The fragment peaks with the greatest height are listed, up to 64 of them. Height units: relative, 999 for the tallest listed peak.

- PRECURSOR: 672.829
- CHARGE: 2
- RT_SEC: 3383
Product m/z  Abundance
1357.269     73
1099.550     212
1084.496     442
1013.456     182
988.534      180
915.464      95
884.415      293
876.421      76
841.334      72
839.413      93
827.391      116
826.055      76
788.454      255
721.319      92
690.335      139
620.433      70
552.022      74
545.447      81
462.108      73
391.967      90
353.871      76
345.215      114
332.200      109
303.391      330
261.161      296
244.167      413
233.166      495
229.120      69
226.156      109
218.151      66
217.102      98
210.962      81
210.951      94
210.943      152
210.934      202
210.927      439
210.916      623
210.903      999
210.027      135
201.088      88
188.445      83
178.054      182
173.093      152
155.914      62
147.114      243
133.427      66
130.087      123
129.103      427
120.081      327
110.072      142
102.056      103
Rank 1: LFAEGHTEESPK
Conf.: almost certain
Mods: none
Theoretical neutral mass: 1343.6357 Da
Bonds covered: 7 of 11
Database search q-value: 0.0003
Source protein: Tetratricopeptide repeat protein 19 homolog, mitochondrial (Ttc19, Q8SYD0)
Observed mass: 1343.643 Da
Explained peaks: 147.114 -> y1 +K, 244.167 -> y2 +P, 690.335 -> y6, 827.391 -> y7 +H, 884.415 -> y8 +G, 1013.456 -> y9 +E, 1084.496 -> y10 +A, 261.161 -> b2 +LF, 332.200 -> b3 +A, 129.103 -> y1-H2O, 130.087 -> y1-NH3, 226.156 -> y2-H2O, 233.166 -> a2, 102.056 -> imm. E, 110.072 -> imm. H, 120.081 -> imm. F

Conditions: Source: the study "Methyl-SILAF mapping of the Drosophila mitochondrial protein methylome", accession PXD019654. The material is from Drosophila melanogaster. Cleaved with trypsin. The method of fragmentation was HCD.